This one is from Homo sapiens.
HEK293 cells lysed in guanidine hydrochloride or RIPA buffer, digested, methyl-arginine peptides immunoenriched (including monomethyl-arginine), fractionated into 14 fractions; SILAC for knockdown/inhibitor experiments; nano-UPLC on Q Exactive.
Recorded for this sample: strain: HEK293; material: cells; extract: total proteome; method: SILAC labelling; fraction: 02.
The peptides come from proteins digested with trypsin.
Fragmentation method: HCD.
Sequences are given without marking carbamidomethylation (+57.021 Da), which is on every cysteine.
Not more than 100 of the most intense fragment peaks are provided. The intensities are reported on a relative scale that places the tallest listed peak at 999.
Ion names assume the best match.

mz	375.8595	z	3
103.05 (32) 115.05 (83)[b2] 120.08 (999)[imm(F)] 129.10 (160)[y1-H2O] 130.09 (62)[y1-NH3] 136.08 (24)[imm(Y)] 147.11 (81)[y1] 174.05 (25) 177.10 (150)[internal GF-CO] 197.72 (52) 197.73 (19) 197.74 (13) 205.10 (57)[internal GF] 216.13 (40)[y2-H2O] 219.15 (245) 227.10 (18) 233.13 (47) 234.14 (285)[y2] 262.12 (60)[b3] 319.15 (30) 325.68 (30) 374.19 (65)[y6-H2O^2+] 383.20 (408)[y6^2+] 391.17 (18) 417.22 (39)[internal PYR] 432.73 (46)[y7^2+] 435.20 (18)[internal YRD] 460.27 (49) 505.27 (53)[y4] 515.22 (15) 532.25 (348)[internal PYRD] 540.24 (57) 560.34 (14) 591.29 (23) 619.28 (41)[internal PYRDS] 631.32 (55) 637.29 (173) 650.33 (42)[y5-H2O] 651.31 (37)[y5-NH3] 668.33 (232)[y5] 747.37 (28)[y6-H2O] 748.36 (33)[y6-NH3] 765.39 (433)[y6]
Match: GGFVPYRDSK, 99%
PTMs: none
Monoisotopic mass: 1124.5615 Da
Error: -4.2 ppm
Matched intensity: 81%
Bonds covered: 7 of 9
Species: Homo sapiens
Observed mass: 1124.557 Da